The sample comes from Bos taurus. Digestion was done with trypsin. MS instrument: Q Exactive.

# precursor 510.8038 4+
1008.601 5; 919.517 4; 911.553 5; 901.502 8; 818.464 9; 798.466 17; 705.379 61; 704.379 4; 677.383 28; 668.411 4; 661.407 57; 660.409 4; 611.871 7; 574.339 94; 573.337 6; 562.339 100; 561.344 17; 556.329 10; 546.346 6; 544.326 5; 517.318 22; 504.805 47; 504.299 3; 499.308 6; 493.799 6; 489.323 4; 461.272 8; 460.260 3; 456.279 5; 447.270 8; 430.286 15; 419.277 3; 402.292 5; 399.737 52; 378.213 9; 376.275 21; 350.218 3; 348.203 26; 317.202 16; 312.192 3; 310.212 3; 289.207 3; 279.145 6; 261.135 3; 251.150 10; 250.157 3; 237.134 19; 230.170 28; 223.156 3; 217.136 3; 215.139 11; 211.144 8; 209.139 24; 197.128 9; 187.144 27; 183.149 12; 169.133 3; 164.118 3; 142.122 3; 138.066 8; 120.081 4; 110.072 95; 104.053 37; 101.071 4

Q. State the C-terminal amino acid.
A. K, that is, lysine.

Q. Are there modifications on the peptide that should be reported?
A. Yes, it bears a TMT 6/10/11-plex tag on the N-terminus and a TMT 6/10/11-plex tag on K15.

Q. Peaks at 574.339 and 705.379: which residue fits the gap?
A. Subtraction gives 131.040, which matches the residue mass of methionine (M) (131.040).

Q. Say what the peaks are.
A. {"376.275": "y1 +K(tmt)", "562.339": "y3 +GE", "661.407": "y4 +V", "798.466": "y5 +H", "399.737": "y5^2", "911.553": "y6 +L", "456.279": "y6^2", "1008.601": "y7 +P", "504.805": "y7^2", "561.344": "y8^2 +L", "611.871": "y9^2 +T", "668.411": "y10^2 +L", "317.202": "b1 +(tmt)-S", "430.286": "b2 +L", "517.318": "b3 +S", "574.339": "b4 +G", "705.379": "b5 +M", "818.464": "b6 +L", "919.517": "b7 +T", "544.326": "y3-H2O", "447.270": "y6-H2O^2", "499.308": "b3-H2O", "556.329": "b4-H2O", "901.502": "b7-H2O", "289.207": "a1", "402.292": "a2", "489.323": "a3", "546.346": "a4", "677.383": "a5", "183.149": "int LP-CO", "187.144": "int LT-CO", "197.128": "int LT-H2O", "209.139": "int HV-CO", "211.144": "int LP", "215.139": "int LT", "223.156": "int LH-CO", "237.134": "int HV", "251.150": "int LH", "312.192": "int TLP", "348.203": "int PLH", "350.218": "int LHV", "104.053": "imm M", "110.072": "imm H", "230.170": "intact tag"}

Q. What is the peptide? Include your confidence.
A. (tmt)-SLSGMLTLPLHVGEK(tmt) (near certain)

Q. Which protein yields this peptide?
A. Protein HP-20 homolog (Q2KIT0), residues 151 to 165.